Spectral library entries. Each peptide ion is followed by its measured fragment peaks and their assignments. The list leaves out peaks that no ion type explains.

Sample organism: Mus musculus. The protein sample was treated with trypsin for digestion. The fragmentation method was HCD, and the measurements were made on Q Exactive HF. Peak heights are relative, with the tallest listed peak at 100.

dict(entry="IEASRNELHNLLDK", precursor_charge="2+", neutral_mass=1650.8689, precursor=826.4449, peak_list=[(110.072, 10, "imm(H)"), (129.102, 10, "y1-H2O"), (130.087, 3, "y1-NH3"), (147.113, 14, "y1"), (215.138, 6, "a2"), (228.134, 4, "int. NL"), (243.134, 7, "b2"), (252.109, 2, "int. HN"), (262.139, 23, "y2"), (365.193, 3, "int. LHN"), (375.223, 25, "y3"), (478.275, 3, "int. LHNL"), (488.308, 15, "y4"), (525.771, 24, "b9++"), (557.305, 4, "b5"), (582.792, 100, "b10++"), (585.329, 3, "y5-NH3"), (602.351, 18, "y5"), (630.826, 4, "b11-NH3++"), (639.334, 69, "b11++"), (671.354, 3, "b6"), (695.877, 31, "b12++"), (696.870, 12, "y12-NH3++"), (705.380, 21, "y12++"), (739.412, 13, "y6"), (744.882, 11, "b13-NH3++"), (753.389, 71, "b13++"), (772.399, 3, "a7"), (800.392, 22, "b7"), (817.438, 27, "precursor-H2O++"), (817.933, 46, "precursor-NH3++"), (913.475, 24, "b8"), (1050.532, 31, "b9"), (1136.580, 3, "a10"), (1164.575, 14, "b10"), (1249.666, 7, "a11"), (1277.659, 15, "b11"), (1390.749, 10, "b12")])
ID confidence: 0.99

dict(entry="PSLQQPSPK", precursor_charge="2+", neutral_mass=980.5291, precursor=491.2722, peak_list=[(101.071, 12, "imm(Q)"), (129.102, 100, "y1-H2O"), (130.086, 31, "y1-NH3"), (147.113, 41, "y1"), (157.097, 30, "a2"), (167.082, 13, "b2-H2O"), (185.092, 36, "b2"), (244.166, 32, "y2"), (280.167, 10, "b3-H2O"), (410.243, 10, "y4-H2O"), (428.255, 24, "y4"), (482.265, 10, "precursor-H2O++"), (538.294, 6, "y5-H2O"), (554.293, 5, "b5"), (684.369, 16, "y6"), (797.454, 25, "y7"), (884.487, 62, "y8")])
ID confidence: 0.99

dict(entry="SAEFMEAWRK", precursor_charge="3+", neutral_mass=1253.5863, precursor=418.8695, peak_list=[(102.055, 22, "imm(E)"), (104.053, 30, "imm(M)"), (120.081, 99, "imm(F)"), (129.102, 45, "y1-H2O"), (130.086, 35, "y1-NH3"), (131.082, 100, "a2"), (147.113, 54, "y1"), (159.077, 34, "b2"), (159.092, 22, "imm(W)"), (173.092, 10, "int. AE-CO"), (201.087, 12, "int. AE"), (249.123, 31, "int. EF-CO"), (277.118, 14, "int. EF"), (410.707, 15, "y6++"), (484.245, 12, "y7++"), (489.295, 15, "y3"), (539.760, 18, "y8-H2O++"), (548.761, 7, "y8++"), (560.330, 41, "y4"), (689.373, 59, "y5"), (820.416, 36, "y6"), (967.484, 11, "y7")])
ID confidence: 0.99

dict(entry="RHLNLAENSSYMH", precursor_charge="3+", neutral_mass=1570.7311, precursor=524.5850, peak_list=[(102.055, 32, "imm(E)"), (110.072, 33, "imm(H)"), (112.087, 8, "imm(R-NH3)"), (136.076, 15, "imm(Y)"), (156.077, 65, "y1"), (200.139, 10, "int. LN-CO"), (228.133, 9, "int. LN"), (261.151, 100, "b4++"), (287.117, 26, "y2"), (294.167, 13, "b2"), (317.693, 72, "b5++"), (353.211, 12, "b6++"), (407.251, 12, "b3"), (450.181, 9, "y3"), (521.295, 83, "b4"), (537.212, 14, "y4"), (606.382, 15, "a5"), (624.241, 16, "y5"), (634.385, 35, "b5"), (677.421, 9, "a6"), (705.417, 26, "b6"), (738.287, 18, "y6"), (834.454, 14, "b7"), (867.330, 17, "y7"), (938.367, 9, "y8")])
ID confidence: 0.99

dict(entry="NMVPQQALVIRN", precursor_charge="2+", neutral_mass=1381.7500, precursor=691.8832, peak_list=[(101.071, 11, "imm(Q)"), (104.054, 3, "imm(M)"), (157.134, 10, "int. AL-CO"), (185.129, 4, "int. AL"), (218.096, 26, "a2"), (226.118, 11, "int. PQ"), (229.065, 3, "b2-NH3"), (246.091, 45, "b2"), (289.163, 4, "y2"), (328.132, 5, "b3-NH3"), (345.159, 28, "b3"), (354.179, 5, "int. PQQ"), (402.247, 3, "y3"), (501.317, 5, "y4"), (511.294, 7, "y9-NH3++"), (519.807, 21, "y9++"), (569.344, 3, "y10++"), (685.435, 6, "y6"), (813.501, 11, "y7"), (941.550, 3, "y8"), (1021.580, 12, "y9-NH3"), (1038.606, 100, "y9"), (1137.687, 5, "y10")])
ID confidence: 0.99

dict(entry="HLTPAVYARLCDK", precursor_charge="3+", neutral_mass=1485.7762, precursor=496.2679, peak_list=[(110.072, 100, "imm(H)"), (129.103, 39, "y1-H2O"), (130.087, 33, "y1-NH3"), (136.076, 63, "imm(Y)"), (147.113, 38, "y1"), (169.097, 15, "int. PA"), (171.113, 7, "int. AV"), (199.108, 8, "int. TP"), (223.155, 49, "a2"), (251.150, 55, "b2"), (270.145, 8, "int. TPA"), (352.198, 16, "b3"), (520.289, 25, "b5"), (568.302, 34, "y10++"), (604.327, 8, "b11-H2O++"), (618.826, 17, "y11++"), (634.340, 43, "y5"), (687.367, 10, "y6-H2O"), (705.372, 15, "y6"), (868.436, 31, "y7"), (967.503, 17, "y8"), (1038.540, 12, "y9"), (1135.591, 7, "y10")])
ID confidence: 0.98